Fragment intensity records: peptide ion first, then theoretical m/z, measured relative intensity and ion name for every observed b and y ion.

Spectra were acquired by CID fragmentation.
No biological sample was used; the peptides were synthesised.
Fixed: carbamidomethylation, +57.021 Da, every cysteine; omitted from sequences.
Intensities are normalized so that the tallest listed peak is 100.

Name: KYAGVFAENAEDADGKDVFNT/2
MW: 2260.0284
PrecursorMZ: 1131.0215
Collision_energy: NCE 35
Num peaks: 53
363.20 7 b3
381.18 3 y3
420.22 1 b4
480.25 2 y4
519.29 19 b5
526.26 2 b10++
541.24 3 y10++
590.79 3 b11++
595.27 4 y5
641.28 2 y12++
648.30 4 b12++
666.36 17 b6
683.82 4 b13++
698.30 4 y13++
723.37 6 y6
737.40 17 b7
741.33 2 b14++
762.83 5 y14++
769.84 2 b15++
780.39 67 y7
798.34 2 y15++
833.89 2 b16++
866.44 38 b8
891.40 34 b17++
895.42 26 y8
921.41 2 y17++
940.94 57 b18++
949.92 16 y18++
966.45 85 y9
980.48 21 b9
985.44 4 y19++
1014.47 30 b19++
1051.52 23 b10
1066.97 20 y20++
1071.49 82 b20++
1081.48 27 y10
1180.56 36 b11
1210.52 12 y11
1281.56 18 y12
1295.59 89 b12
1366.63 42 b13
1395.60 26 y13
1481.65 100 b14
1524.64 13 y14
1538.68 9 b15
1595.68 15 y15
1666.77 14 b16
1742.75 26 y16
1781.80 9 b17
1841.82 2 y17
1880.87 5 b18
1898.84 7 y18
1969.88 3 y19

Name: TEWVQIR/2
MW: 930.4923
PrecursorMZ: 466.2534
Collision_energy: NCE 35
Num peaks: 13
175.12 4 y1
231.10 38 b2
258.17 1 y4++
288.20 5 y2
351.21 11 y5++
415.73 1 y6++
416.26 13 y3
417.18 14 b3
515.33 17 y4
516.25 9 b4
644.30 3 b5
701.41 100 y5
757.39 4 b6

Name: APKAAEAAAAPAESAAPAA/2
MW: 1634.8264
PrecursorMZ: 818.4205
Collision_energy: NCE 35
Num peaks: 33
258.14 22 y3
297.19 2 b3
329.18 6 y4
368.23 2 b4
439.27 2 b5
487.25 2 y6
510.78 3 b12++
568.31 8 b6
616.29 2 y7
618.81 3 b14++
639.35 14 b7
654.33 14 b15++
687.33 2 y8
689.85 11 b16++
710.38 19 b8
734.38 2 y17++
738.38 7 b17++
773.90 18 b18++
781.42 42 b9
782.90 22 y18++
784.38 82 y9
852.46 100 b10
855.42 32 y10
926.46 9 y11
949.51 4 b11
997.49 5 y12
1020.55 5 b12
1068.53 4 y13
1149.59 7 b13
1197.57 1 y14
1236.62 3 b14
1307.66 12 b15
1378.70 82 b16

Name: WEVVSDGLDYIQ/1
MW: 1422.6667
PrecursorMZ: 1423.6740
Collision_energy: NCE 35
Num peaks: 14
514.27 4 b4
538.25 3 y4
651.33 6 y5
708.36 3 y6
716.33 5 b6
773.35 1 b7
823.38 3 y7
886.43 8 b8
910.42 14 y8
1001.46 20 b9
1009.48 9 y9
1108.55 8 y10
1164.52 45 b10
1277.60 100 b11

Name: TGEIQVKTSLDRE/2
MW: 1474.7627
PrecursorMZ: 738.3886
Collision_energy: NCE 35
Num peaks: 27
288.12 23 b3
304.16 27 y2
401.20 13 b4
419.19 8 y3
424.73 1 y7++
472.76 2 b9++
474.26 3 y8++
529.26 33 b5
532.27 9 y4
538.29 7 y9++
586.81 4 b11++
594.83 79 y10++
619.30 37 y5
628.33 28 b6
659.35 19 y11++
664.86 23 b12++
687.86 9 y12++
720.35 98 y6
756.43 4 b7
848.45 100 y7
857.47 14 b8
944.50 3 b9
947.52 68 y8
1057.59 8 b10
1075.57 44 y9
1172.62 24 b11
1188.66 5 y10

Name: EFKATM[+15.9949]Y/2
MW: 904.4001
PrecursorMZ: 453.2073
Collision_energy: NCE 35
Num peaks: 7
182.08 100 y1
329.12 21 y2
362.67 4 b6++
430.16 12 y3
501.20 4 y4
629.30 12 y5
724.33 12 b6

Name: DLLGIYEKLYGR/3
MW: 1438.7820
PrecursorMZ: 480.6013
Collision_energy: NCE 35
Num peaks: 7
229.12 13 b2
342.20 6 b3
395.20 2 y3
464.75 6 y7++
521.29 1 y8++
549.80 51 y9++
606.34 100 y10++